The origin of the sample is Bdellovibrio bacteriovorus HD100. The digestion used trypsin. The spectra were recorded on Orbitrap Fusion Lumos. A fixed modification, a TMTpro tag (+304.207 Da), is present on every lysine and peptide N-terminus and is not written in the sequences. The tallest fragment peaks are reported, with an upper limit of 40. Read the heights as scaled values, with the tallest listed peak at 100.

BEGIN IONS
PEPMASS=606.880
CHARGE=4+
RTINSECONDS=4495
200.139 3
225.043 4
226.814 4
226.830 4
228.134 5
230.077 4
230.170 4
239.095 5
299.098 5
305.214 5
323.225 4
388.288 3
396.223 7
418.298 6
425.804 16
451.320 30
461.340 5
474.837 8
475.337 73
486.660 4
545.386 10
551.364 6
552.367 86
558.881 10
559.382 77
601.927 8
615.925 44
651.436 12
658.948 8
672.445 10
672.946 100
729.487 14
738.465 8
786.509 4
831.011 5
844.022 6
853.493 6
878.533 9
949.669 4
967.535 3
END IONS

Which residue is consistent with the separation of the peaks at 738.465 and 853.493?
The gap comes to 115.028. The residue that fits is aspartate (D), residue mass 115.027.

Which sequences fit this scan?
LKVPAININDSVTK [99%]

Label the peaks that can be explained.
672.946: b7 2+
552.367: y2
559.382: b5 2+
475.337: b3 2+
615.925: b6 2+
451.320: y1
425.804: b2 2+
729.487: b8 2+
651.436: y3
878.533: b11-H2O 2+
738.465: y4
396.223: int. PAIN
844.022: b10 2+
853.493: y5
418.298: b1
228.134: int. IN
305.214: intact tag
949.669: b3
786.509: b9 2+
230.077: int. ND
967.535: y6
200.139: int. IN-CO

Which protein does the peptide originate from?
Adenosylhomocysteinase (ahcY, Q6MNC0), residues 201 to 214.

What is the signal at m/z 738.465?
The peak at m/z 738.465 belongs to y4, i.e. the last 4 residues (SVTK), charge 1+.

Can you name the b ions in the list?
b1, b2, b3, b5, b6, b7, b8, b9 and b10.

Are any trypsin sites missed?
1, located after K2.